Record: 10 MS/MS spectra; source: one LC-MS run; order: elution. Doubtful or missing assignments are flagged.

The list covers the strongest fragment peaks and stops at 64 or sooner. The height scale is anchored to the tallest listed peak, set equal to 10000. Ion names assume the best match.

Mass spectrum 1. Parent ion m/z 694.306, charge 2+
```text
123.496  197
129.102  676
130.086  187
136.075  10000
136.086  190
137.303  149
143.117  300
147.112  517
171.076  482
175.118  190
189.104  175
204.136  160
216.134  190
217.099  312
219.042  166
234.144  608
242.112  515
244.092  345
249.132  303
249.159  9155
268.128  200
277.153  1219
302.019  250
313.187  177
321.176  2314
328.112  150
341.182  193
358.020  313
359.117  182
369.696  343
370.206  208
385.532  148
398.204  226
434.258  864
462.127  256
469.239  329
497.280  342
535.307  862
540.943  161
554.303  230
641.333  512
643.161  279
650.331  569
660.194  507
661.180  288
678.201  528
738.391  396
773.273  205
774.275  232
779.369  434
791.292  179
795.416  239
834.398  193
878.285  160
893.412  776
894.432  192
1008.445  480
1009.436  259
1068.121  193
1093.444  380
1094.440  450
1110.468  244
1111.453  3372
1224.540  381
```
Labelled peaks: Y immonium (136.075), a2+ (249.159), y10+ (1111.453), y3+ (321.176), b2+ (277.153), y4+ (434.258), y5+ (535.307), y8+ (893.412), y1-H2O+ (129.102), y2+ (234.144), y6+ (650.331), y1+ (147.112), y9+ (1008.445), y10-H2O+ isotope (1094.440), y7+ (779.369), y11+ (1224.540), y10-H2O+ (1093.444), int. NQ[+0.9840] (244.092), int. IC (217.099), int. CDNQ[+0.9840] (462.127), y2-H2O+ (216.134), y1-NH3+ (130.086), int. DNQ[+0.9840] (359.117), int. IC-CO (189.104), int. CD (219.042)
Peptide call: YICDNQ[+0.9840]DTISSK
Confidence in the match: 0.85
Runners-up: YICDN[+0.9840]QDTISSK 0.15
Taxon: Bos taurus
Measured neutral mass: 1386.597 Da
Order taken from the database: none

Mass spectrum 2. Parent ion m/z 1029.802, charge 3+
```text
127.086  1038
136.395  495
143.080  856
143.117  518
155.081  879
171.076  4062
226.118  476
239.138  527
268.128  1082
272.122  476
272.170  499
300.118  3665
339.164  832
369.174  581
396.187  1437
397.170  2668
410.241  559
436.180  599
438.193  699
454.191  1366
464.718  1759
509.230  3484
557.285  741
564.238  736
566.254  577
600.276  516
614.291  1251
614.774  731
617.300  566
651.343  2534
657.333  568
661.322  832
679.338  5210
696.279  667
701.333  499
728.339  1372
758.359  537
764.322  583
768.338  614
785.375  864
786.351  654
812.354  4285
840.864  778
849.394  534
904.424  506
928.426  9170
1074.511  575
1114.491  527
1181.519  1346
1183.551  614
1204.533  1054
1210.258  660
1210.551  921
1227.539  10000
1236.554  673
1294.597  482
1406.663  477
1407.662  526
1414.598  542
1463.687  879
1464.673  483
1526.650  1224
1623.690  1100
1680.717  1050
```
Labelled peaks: b6+ (509.230), y15++ (728.339), b3+ (268.128), a2+ (127.086), b2+ (155.081), y5+ (557.285), b5+ (438.193), b14+ (1236.554), y16-NH3++ (768.338), b7+ (566.254), b11+ (904.424), y2+ (272.170), y7+ (701.333)
Peptide call: GPP[+15.9949]GP[+15.9949]AGAPGP[+15.9949]QGFQGNPGEP[+15.9949]GEP[+15.9949]GVSGPMGPR
Confidence in the match: 0.20
Runners-up: GP[+15.9949]PGP[+15.9949]AGAP[+15.9949]GPQGFQGNPGEP[+15.9949]GEP[+15.9949]GVSGPMGPR 0.10; GP[+15.9949]P[+15.9949]GPAGAPGP[+15.9949]QGFQGNPGEP[+15.9949]GEP[+15.9949]GVSGPMGPR 0.05
Measured neutral mass: 3086.384 Da

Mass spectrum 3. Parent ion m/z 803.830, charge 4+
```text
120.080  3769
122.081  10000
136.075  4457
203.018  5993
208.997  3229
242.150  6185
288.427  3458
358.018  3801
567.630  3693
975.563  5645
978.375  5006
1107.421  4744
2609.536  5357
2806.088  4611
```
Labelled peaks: b2+ (242.150), y9+ (978.375), y10+ (1107.421), Y immonium (136.075)
Peptide call: IQCAAGYEQSEHNVCQDIDECTSGTHNCR via the M+1 peak
Confidence in the match: 0.55
Measured neutral mass: 3211.291 Da (M+1 peak)

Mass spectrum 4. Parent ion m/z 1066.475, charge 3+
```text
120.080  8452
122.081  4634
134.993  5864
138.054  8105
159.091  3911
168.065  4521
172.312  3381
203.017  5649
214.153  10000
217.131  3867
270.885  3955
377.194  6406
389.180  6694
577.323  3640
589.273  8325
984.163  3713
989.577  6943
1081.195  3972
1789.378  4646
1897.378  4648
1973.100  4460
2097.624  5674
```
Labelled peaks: a2+ (214.153), F immonium (120.080), b5+ (589.273), int. PFGS (389.180), y3+ (377.194)
Peptide call: QICPFGSGIIVGPDDSAVDMDECKEPDVCR via the M+2 peak
Confidence in the match: 0.60
Measured neutral mass: 3196.403 Da (M+2 peak)

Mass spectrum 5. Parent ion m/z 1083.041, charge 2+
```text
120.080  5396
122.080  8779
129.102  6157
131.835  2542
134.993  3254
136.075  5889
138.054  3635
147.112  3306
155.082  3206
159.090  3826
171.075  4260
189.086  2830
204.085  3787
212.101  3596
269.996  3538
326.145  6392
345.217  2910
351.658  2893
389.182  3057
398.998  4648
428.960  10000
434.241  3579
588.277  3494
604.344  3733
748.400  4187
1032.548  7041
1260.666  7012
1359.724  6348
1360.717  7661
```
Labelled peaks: y14+ isotope (1360.717), y11+ (1032.548), y13+ (1260.666), int. PGGN (326.145), y14+ (1359.724), y1-H2O+ (129.102), Y immonium (136.075), y8+ (748.400), y6+ (604.344), int. PGG (212.101), y4+ (434.241), int. PGGNYV (588.277), y1+ (147.112), a2+ (189.086)
Peptide call: ESPGGNYVVDLGNIGSGLGMVK via the M+2 peak
Confidence in the match: 0.70
Runners-up: ESPGGN[+0.9840]YVVDLGNIGSGLGMVK via the M+1 peak 0.20
Taxon: Mus musculus
Measured neutral mass: 2164.067 Da (M+2 peak)

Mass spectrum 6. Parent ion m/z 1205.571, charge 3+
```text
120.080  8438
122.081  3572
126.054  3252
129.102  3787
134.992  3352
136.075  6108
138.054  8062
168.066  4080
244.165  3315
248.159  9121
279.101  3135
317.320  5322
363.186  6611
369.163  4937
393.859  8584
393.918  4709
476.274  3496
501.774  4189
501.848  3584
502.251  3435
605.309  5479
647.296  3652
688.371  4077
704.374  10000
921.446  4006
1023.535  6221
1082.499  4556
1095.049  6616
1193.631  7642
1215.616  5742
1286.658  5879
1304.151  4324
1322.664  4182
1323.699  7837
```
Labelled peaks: F immonium (120.080), Y immonium (136.075), y11+ (1286.658), y10+ (1215.616), y1-H2O+ (129.102), y4+ (502.251), y2+ (244.165)
Peptide call: YEATLEKCCAEANPPACYGTVLAEFQPLVEEPK via the M+1 peak
Confidence in the match: 0.55
Measured neutral mass: 3613.691 Da (M+1 peak)

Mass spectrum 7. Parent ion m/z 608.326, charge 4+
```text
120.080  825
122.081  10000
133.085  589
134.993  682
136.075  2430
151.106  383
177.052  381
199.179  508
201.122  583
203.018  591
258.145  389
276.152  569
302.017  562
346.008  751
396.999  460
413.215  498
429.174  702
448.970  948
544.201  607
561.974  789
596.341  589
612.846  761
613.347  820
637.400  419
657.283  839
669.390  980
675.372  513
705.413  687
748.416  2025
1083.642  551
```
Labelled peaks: Y immonium (136.075), y13++ (748.416), y11++ (669.390), b6+ (657.283), y10++ isotope (613.347), y10++ (612.846), int. PCVE (429.174), int. PCVED (544.201), y2+ (276.152), b4+ (413.215), y2-H2O+ (258.145)
Peptide call: LPCVEDYLSAILNRVCLLHEK via the M+2 peak
Confidence in the match: 0.90
Taxon: Mus musculus
Measured neutral mass: 2429.275 Da (M+2 peak)
Order taken from the database: L1-V4, E5-D6, Y7-L8, S9-A10, L12-H19, E20-K21

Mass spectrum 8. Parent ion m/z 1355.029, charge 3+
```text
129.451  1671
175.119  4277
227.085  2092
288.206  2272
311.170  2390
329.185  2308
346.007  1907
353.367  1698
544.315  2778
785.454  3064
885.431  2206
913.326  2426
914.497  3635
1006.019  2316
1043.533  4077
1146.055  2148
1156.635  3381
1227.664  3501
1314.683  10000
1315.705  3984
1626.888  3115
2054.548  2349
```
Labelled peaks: y11+ (1314.683), y1+ (175.119), y8+ (1043.533), y7+ (914.497), y10+ (1227.664), y9+ (1156.635), y14+ (1626.888), y6+ (785.454), y4+ (544.315), b3-H2O+ (311.170), b3+ (329.185), y2+ (288.206)
Peptide call: QSLEASLAETEGRYCVQLSQIQAQISALEEQLQQIR via the M+2 peak
Confidence in the match: 0.85
Taxon: Homo sapiens
Measured neutral mass: 4062.065 Da (M+2 peak)
Order taken from the database: Q1-L3, E4-Q22, A23-I25, Q31-L32

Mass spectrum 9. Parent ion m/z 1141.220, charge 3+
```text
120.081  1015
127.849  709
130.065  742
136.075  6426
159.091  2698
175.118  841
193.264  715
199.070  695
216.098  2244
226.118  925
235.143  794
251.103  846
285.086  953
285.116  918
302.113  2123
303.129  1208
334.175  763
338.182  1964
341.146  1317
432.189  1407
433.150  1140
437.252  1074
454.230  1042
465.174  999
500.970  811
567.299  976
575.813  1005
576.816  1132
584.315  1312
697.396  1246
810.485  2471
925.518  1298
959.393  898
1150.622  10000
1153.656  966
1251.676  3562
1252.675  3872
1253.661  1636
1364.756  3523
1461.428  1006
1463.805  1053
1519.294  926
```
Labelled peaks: y9+ (1150.622), Y immonium (136.075), y10+ isotope (1252.675), y10+ (1251.676), y11+ (1364.756), W immonium (159.091), y6+ (810.485), b2+ (216.098), int. WD (302.113), y2+ (338.182), b4-H2O+ (432.189), int. PQD (341.146), y4+ (584.315), y7+ (925.518), y5+ (697.396), b3+ (303.129), int. MWD (433.150), y3+ (437.252), y12+ (1463.805), int. PQDI (454.230), F immonium (120.081), y9++ (575.813), int. WDY (465.174), y4-NH3+ (567.299), int. PQ (226.118), b3-H2O+ (285.116), y1+ (175.118), int. SFV (334.175), b2-NH3+ (199.070)
Peptide call: SQSFVGEFSDLYMWDYVLTPQDILFVYR via the M+3 peak
Confidence in the match: 0.90
Taxon: Mus musculus
Measured neutral mass: 3420.638 Da (M+3 peak)
Order taken from the database: S1-Q2, F4-Y16, P20-Q21

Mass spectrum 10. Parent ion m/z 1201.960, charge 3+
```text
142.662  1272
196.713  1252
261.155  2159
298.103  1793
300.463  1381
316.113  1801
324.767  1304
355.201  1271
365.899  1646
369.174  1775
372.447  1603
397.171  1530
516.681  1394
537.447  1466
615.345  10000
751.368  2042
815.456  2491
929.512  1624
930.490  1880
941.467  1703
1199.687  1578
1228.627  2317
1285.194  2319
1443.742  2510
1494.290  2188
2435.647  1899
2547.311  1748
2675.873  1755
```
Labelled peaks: y6+ (615.345), y27++ (1443.742), y8+ (815.456), y23++ (1228.627), y28++ (1494.290), y2+ (261.155), y9+ (930.490), b3+ (316.113), b3-H2O+ (298.103), b4-H2O+ (397.171)
Peptide call: EADVSLTAFVLIALQEARDICEGQVN[+0.9840]SLPGSINK via the M+2 peak
Confidence in the match: 0.55
Measured neutral mass: 3602.858 Da (M+2 peak)

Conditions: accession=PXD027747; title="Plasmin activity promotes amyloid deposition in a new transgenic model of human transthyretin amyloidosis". Sample origin: Mus musculus. Transgenic mice expressing human transthyretin S52P were seeded with amyloid fibrils to model cardiac ATTR amyloidosis. Amyloid deposits in heart and tongue were microdissected and analysed by proteomics, and alpha2-antiplasmin knockout was tested for effect on amyloid deposition. The peptides come from proteins digested with trypsin. Fragmentation: HCD; instrument: Q Exactive.